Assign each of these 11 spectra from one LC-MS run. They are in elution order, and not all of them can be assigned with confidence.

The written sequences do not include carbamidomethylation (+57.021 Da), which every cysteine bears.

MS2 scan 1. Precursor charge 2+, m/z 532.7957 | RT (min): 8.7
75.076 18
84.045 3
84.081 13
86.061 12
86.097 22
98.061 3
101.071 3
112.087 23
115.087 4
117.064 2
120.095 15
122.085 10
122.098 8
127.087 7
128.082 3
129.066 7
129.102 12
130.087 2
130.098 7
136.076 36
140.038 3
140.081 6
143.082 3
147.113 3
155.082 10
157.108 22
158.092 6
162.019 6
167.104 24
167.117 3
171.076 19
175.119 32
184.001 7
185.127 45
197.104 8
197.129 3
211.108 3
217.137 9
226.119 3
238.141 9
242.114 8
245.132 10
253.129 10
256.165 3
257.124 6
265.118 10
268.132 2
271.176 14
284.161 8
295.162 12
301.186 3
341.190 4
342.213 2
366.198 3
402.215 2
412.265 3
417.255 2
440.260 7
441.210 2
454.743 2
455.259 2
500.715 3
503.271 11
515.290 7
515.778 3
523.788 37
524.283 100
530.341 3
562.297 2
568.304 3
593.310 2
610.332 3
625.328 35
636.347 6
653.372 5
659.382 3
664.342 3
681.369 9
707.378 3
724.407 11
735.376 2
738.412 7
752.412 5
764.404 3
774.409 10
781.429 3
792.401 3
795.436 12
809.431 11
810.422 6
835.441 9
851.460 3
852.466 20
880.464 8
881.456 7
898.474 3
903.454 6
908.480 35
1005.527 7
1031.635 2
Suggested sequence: RGP(ox)LTFTTR
How sure: very likely
Theoretical neutral mass: 1063.5774 Da | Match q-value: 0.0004 | Protein: Myosin-14 (MYH14, Q7Z406)
What each peak is:
* 524.283 = y_4
* 523.788 = precursor-H2O 2+
* 625.328 = y_5
* 908.480 = y_8
* 175.119 = y_1
* 112.087 = imm R-NH3
* 157.108 = y_1-H2O
* 86.097 = imm L/I
* 197.104 = b_2-NH3
* 284.161 = int(GP(ox)L)
* 440.260 = b_4
* 738.412 = y_6
* 158.092 = y_1-NH3
* 412.265 = a_4
* 851.460 = y_7
* 454.743 = y_8 2+

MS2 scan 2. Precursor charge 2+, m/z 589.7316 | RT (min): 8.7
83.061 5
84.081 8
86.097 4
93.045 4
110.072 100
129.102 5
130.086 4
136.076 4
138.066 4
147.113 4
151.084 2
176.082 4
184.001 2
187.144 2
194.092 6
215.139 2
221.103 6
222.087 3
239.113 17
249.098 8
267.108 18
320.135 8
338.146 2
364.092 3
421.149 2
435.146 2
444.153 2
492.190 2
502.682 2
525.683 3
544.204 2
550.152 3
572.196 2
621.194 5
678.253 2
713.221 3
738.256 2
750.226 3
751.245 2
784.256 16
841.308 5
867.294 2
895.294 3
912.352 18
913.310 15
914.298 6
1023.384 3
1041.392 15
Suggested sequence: HEAYGECYK + a sodium ion in place of a proton (+21.982 Da) (site open)
How sure: very likely
Protein: Collagen alpha-2(VI) chain (COL6A2, P12110)
What each peak is:
* 110.072 = imm H
* 912.352 = y_7
* 267.108 = b_2
* 239.113 = a_2
* 1041.392 = y_8
* 249.098 = b_2-H2O
* 84.081 = imm K-NH3
* 320.135 = b_3-H2O
* 841.308 = y_6
* 129.102 = y_1-H2O
* 136.076 = imm Y
* 147.113 = y_1
* 130.086 = y_1-NH3
* 1023.384 = y_8-H2O
* 338.146 = b_3
* 678.253 = y_5
* 435.146 = b_7 2+

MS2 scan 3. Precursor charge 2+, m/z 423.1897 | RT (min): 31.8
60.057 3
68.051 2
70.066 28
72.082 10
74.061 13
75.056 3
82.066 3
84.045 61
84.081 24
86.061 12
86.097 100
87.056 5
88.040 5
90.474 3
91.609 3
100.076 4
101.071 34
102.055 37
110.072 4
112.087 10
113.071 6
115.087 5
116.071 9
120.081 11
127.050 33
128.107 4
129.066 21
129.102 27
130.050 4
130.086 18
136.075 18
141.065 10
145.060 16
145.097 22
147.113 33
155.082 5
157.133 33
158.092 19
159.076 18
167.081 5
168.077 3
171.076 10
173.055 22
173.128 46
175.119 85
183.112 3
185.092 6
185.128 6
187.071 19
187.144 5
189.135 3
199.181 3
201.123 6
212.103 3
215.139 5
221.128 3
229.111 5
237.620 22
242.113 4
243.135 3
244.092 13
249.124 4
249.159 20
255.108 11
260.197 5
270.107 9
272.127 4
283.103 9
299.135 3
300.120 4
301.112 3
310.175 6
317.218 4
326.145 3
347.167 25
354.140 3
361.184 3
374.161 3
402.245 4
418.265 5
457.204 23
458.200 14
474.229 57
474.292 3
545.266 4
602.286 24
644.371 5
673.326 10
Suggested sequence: GDAGAP(ox)GER
How sure: very likely
Theoretical neutral mass: 844.3675 Da | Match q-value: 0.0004 | Protein: Collagen alpha-1(III) chain (COL3A1, P02461)
What each peak is:
* 175.119 = y_1
* 84.045 = imm E-H2O
* 474.229 = y_4
* 102.055 = imm E
* 70.066 = imm P
* 602.286 = y_6
* 457.204 = y_4-NH3
* 173.055 = b_2
* 237.620 = y_4 2+
* 158.092 = y_1-NH3
* 145.060 = a_2
* 244.092 = b_3
* 112.087 = imm R-NH3
* 673.326 = y_7
* 283.103 = b_4-H2O
* 88.040 = imm D
* 545.266 = y_5
* 300.120 = int(P(ox)GE)
* 242.113 = int(GAP(ox))
* 361.184 = y_3
* 299.135 = int(GAP(ox)G)
* 301.112 = b_4
* 354.140 = b_5-H2O

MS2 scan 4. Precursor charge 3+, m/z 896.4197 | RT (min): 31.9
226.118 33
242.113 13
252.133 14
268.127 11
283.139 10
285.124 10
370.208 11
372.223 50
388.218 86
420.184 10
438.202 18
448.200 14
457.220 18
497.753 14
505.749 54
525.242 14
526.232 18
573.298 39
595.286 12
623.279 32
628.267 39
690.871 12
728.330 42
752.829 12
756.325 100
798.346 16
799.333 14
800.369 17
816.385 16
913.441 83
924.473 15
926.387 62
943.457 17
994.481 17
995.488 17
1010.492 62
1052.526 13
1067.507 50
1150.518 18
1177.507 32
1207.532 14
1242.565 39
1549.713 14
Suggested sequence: GAP(ox)GDRGEP(ox)GPPGPAGFAGPPGADGQP(ox)GAK
How sure: long shot
What each peak is:
* 756.325 = b_8
* 388.218 = y_4
* 913.441 = y_10
* 1010.492 = y_11
* 926.387 = b_10
* 505.749 = y_11 2+
* 1067.507 = y_12
* 728.330 = a_8
* 628.267 = int(P(ox)GDRGE)
* 573.298 = y_6
* 226.118 = int(GPA)
* 1177.507 = b_13
* 457.220 = y_10 2+
* 1150.518 = b_26 2+
* 816.385 = y_9
* 1549.713 = b_17
* 252.133 = int(GPP)
* 242.113 = b_3
* 268.127 = int(P(ox)GP)
* 370.208 = y_4-H2O
* 283.139 = int(GPAG)

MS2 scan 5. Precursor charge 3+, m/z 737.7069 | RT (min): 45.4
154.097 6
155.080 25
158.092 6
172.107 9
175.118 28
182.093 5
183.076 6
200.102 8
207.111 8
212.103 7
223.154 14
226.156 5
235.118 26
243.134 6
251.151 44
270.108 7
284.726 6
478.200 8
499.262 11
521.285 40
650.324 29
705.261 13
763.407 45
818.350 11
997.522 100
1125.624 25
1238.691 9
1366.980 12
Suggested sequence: QASFCELHLKPHLEGAAFR
How sure: very likely
Theoretical neutral mass: 2210.1055 Da | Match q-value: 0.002 | Protein: Tripartite motif-containing protein 29 (TRIM29, Q14134)
What each peak is:
* 997.522 = y_9
* 763.407 = y_7
* 251.151 = int(LH)
* 521.285 = y_5
* 650.324 = y_6
* 175.118 = y_1
* 235.118 = int(PH)
* 1125.624 = y_10
* 223.154 = int(LH-CO)
* 705.261 = b_6-H2O
* 818.350 = b_7-H2O
* 499.262 = y_9 2+
* 1238.691 = y_11
* 172.107 = a_2
* 200.102 = b_2
* 270.108 = b_3-NH3
* 158.092 = y_1-NH3
* 183.076 = b_2-NH3
* 243.134 = int(EL)
* 182.093 = b_2-H2O
* 226.156 = int(KP)

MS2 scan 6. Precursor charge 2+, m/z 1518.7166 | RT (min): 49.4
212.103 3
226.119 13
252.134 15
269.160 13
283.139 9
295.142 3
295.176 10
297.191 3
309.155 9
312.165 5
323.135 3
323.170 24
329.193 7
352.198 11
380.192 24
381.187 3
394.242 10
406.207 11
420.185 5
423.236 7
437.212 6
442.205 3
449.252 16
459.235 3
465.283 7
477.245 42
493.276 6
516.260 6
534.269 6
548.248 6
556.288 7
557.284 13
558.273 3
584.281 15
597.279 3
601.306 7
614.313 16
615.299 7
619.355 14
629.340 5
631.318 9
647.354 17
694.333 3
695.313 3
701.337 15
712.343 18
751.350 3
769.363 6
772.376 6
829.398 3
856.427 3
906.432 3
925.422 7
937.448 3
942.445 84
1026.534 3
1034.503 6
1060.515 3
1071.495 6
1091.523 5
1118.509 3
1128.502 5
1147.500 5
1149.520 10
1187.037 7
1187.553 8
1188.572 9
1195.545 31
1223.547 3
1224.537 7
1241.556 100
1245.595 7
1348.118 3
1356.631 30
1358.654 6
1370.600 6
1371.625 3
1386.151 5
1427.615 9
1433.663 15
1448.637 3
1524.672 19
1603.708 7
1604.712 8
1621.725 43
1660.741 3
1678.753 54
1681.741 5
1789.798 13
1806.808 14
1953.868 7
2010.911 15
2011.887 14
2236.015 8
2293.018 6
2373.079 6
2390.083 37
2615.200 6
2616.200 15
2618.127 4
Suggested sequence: GLPGPPGAPGPQGFQGPPGEP(ox)GEP(ox)GASGPMGPR
How sure: very likely
Theoretical neutral mass: 3035.4196 Da | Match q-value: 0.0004 | Protein: Collagen alpha-1(I) chain (COL1A1, P02452)
What each peak is:
* 1241.556 = y_13
* 942.445 = y_10
* 1678.753 = y_18
* 1621.725 = y_17
* 477.245 = int(PGPPGA)
* 2390.083 = y_25
* 1195.545 = y_25 2+
* 1356.631 = y_29 2+
* 323.170 = int(PPGA)
* 380.192 = int(PGPQ)
* 1524.672 = y_16
* 647.354 = b_8
* 614.313 = y_6
* 2616.200 = y_28 isotope
* 584.281 = int(PGPQGF)
* 2010.911 = y_21
* 252.134 = int(PGP)
* 701.337 = y_7
* 1433.663 = y_31 2+
* 1806.808 = y_19
* 619.355 = a_8
* 226.119 = int(PQ)
* 557.284 = y_5
* 1789.798 = y_19-NH3
* 406.207 = int(PGPPG)
* 283.139 = int(GPQ)
* 1427.615 = y_15
* 309.155 = int(GPPG)
* 1604.712 = y_17-NH3
* 2236.015 = y_23
* 1603.708 = y_17-H2O
* 329.193 = y_3
* 1224.537 = y_13-NH3
* 1953.868 = y_20
* 1187.037 = y_25-NH3 2+
* 925.422 = y_10-NH3
* 772.376 = y_8
* 437.212 = int(PGPQG)
* 1370.600 = y_14
* 2615.200 = y_28
* 2373.079 = y_25-NH3
* 1071.495 = y_11
* 2293.018 = y_24
* 629.340 = b_8-H2O
* 1128.502 = y_12
* 312.165 = y_3-NH3
* 829.398 = y_9
* 1026.534 = b_12
* 1660.741 = y_18-H2O
* 1348.118 = y_29-NH3 2+
* 1118.509 = y_23 2+
* 1223.547 = y_13-H2O
* 597.279 = y_6-NH3

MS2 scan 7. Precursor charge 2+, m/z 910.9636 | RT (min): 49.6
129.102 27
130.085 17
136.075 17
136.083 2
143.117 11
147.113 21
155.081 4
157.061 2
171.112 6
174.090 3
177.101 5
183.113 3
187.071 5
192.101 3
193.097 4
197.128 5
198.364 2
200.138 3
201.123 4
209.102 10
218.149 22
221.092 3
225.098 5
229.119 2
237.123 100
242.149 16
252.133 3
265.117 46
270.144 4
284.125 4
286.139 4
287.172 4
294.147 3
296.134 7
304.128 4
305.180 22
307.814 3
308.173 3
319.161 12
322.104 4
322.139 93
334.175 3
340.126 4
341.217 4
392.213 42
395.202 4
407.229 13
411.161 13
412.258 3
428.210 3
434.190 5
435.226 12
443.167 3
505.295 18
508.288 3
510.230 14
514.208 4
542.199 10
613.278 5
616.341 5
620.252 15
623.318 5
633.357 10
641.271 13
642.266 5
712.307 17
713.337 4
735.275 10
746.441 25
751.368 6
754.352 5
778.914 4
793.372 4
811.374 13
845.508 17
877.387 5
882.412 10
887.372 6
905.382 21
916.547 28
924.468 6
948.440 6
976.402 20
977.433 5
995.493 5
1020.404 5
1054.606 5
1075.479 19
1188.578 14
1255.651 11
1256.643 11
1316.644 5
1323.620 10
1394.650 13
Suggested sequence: TYGLMDSHAVLQISSAK
How sure: near certain
Theoretical neutral mass: 1819.9138 Da | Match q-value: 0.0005 | Protein: Basement membrane-specific heparan sulfate proteoglycan core protein (HSPG2, P98160)
What each peak is:
* 237.123 = a_2
* 322.139 = b_3
* 265.117 = b_2
* 392.213 = y_4
* 916.547 = y_9
* 129.102 = y_1-H2O
* 746.441 = y_7
* 305.180 = y_3
* 218.149 = y_2
* 147.113 = y_1
* 905.382 = b_8
* 976.402 = b_9
* 1075.479 = b_10
* 505.295 = y_5
* 136.075 = imm Y
* 845.508 = y_8
* 130.085 = y_1-NH3
* 242.149 = int(LQ)
* 1188.578 = b_11
* 411.161 = int(DSHA)
* 407.229 = a_4
* 435.226 = b_4
* 1256.643 = y_12 isotope
* 143.117 = int(GL-CO)
* 1255.651 = y_12
* 209.102 = int(HA)
* 633.357 = y_6
* 296.134 = int(SHA)
* 171.112 = int(GL)
* 887.372 = b_8-H2O
* 225.098 = int(SH)
* 877.387 = a_8
* 1316.644 = b_12
* 287.172 = y_3-H2O
* 341.217 = int(VLQ)
* 201.123 = y_2-NH3
* 778.914 = y_15 2+
* 193.097 = int(YG-CO)
* 340.126 = int(DSH)
* 304.128 = b_3-H2O
* 395.202 = int(SHAV)
* 308.173 = int(HAV)
* 200.138 = y_2-H2O
* 412.258 = int(AVLQ)
* 334.175 = int(YGL)
* 221.092 = int(YG)
* 294.147 = a_3

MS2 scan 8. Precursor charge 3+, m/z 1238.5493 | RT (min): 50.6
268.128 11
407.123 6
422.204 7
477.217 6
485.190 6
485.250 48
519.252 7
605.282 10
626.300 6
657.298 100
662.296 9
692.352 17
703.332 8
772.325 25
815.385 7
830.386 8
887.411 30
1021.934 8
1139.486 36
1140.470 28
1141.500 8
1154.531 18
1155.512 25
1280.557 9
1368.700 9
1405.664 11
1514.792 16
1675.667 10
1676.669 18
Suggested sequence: GPQGHQGPAGPP(ox)GPPGP(ox)P(ox)GPPGVSGGGYDFGYDGDFYR
How sure: long shot
Not ruled out: GPQGHQGPAGP(ox)PGPPGPP(ox)GPP(ox)GVSGGGYDFGYDGDFYR - long shot
Positional isomers that this scan does not fully resolve.
What each peak is (top candidate):
* 657.298 = y_5
* 485.250 = y_3
* 1139.486 = y_9
* 887.411 = b_10
* 772.325 = y_6
* 1154.531 = b_13
* 1676.669 = y_15 isotope
* 1405.664 = b_16
* 268.128 = int(GPP(ox))
* 1675.667 = y_15
* 605.282 = b_6
* 662.296 = b_7
* 1280.557 = y_25 2+
* 830.386 = b_9
* 703.332 = b_16 2+
* 422.204 = int(P(ox)GPPG)
* 519.252 = int(PP(ox)GPPG)
* 626.300 = b_14 2+
* 477.217 = b_5

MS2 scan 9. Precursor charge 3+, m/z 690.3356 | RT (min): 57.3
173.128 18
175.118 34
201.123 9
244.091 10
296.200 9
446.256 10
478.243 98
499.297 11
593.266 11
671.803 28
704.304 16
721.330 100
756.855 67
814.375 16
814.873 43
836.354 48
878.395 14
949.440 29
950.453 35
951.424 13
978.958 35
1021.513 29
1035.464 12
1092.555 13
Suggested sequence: unknown

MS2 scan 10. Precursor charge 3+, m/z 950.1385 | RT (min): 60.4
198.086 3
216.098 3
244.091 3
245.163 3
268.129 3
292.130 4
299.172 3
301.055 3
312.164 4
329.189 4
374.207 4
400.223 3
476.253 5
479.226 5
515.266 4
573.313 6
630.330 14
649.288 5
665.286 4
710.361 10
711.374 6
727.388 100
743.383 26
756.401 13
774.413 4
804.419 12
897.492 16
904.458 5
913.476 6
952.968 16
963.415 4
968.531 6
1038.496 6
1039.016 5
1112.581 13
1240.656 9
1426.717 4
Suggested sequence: GFTGLQGLP(ox)GPP(ox)GPNGEQGSAGIPGPFGPR
How sure: long shot
What each peak is:
* 727.388 = y_7
* 897.492 = y_9
* 952.968 = y_20 2+
* 630.330 = y_6
* 1112.581 = y_12
* 756.401 = b_8-H2O
* 710.361 = y_7-NH3
* 1240.656 = y_13
* 968.531 = y_10
* 573.313 = y_5
* 476.253 = b_5
* 479.226 = int(PP(ox)GPN)
* 1426.717 = y_15
* 774.413 = b_8
* 312.164 = y_3-NH3
* 329.189 = y_3
* 299.172 = int(GLQ)
* 198.086 = int(GSA-H2O)
* 216.098 = int(GSA)
* 268.129 = int(P(ox)GP)

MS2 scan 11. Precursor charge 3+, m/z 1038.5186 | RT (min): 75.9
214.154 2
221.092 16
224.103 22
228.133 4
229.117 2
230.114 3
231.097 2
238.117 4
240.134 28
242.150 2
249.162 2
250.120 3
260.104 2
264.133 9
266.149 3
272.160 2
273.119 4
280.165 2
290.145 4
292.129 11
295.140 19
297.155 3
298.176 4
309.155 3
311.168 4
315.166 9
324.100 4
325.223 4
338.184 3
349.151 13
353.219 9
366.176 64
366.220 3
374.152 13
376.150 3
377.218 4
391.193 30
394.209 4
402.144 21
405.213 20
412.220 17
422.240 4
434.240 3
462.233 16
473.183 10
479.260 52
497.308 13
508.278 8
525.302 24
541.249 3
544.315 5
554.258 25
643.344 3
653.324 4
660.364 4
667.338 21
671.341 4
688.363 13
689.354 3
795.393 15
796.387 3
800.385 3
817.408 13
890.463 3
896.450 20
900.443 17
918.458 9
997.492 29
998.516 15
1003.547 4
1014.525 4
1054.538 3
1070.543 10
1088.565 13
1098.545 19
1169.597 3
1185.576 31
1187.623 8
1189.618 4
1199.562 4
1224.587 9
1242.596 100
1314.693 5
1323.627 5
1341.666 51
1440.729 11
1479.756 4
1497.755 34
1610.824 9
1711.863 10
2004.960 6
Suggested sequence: GCP(ox)AALPLSNLYETLGVVGSTTTQLYTDR
How sure: likely
What each peak is:
* 1242.596 = y_11
* 1341.666 = y_12
* 1497.755 = y_14
* 1185.576 = y_10
* 391.193 = y_3
* 997.492 = b_10
* 554.258 = y_4
* 525.302 = int(PLSNL)
* 667.338 = y_5
* 402.144 = b_4
* 405.213 = int(QLY)
* 896.450 = y_7
* 1098.545 = y_9
* 412.220 = int(PLSN)
* 795.393 = y_6
* 688.363 = int(PLSNLY)
* 374.152 = a_4
* 1440.729 = y_13
* 1711.863 = y_16
* 473.183 = b_5
* 353.219 = int(AALP)
* 1610.824 = y_15
* 1224.587 = y_11-H2O
* 315.166 = int(LSN)
* 298.176 = int(PLS)
* 228.133 = int(NL)
* 1479.756 = y_14-H2O
* 290.145 = y_2
* 671.341 = y_12 2+
* 273.119 = y_2-NH3
* 796.387 = b_8
* 230.114 = int(TQ)
* 297.155 = int(LSN-H2O)
* 242.150 = int(QL)
* 280.165 = int(PLS-H2O)
* 214.154 = int(QL-CO)
* 272.160 = int(TLG)
* 231.097 = int(ET)

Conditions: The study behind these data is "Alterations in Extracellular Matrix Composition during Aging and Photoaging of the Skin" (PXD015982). Source species: Homo sapiens. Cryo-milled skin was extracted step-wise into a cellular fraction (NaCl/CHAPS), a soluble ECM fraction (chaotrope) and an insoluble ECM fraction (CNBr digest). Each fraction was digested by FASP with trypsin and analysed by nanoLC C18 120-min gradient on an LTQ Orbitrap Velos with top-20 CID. Conditions of this sample: material: skin, hip. Digestion enzyme: trypsin. The experiment used LTQ Orbitrap Velos as its mass spectrometer.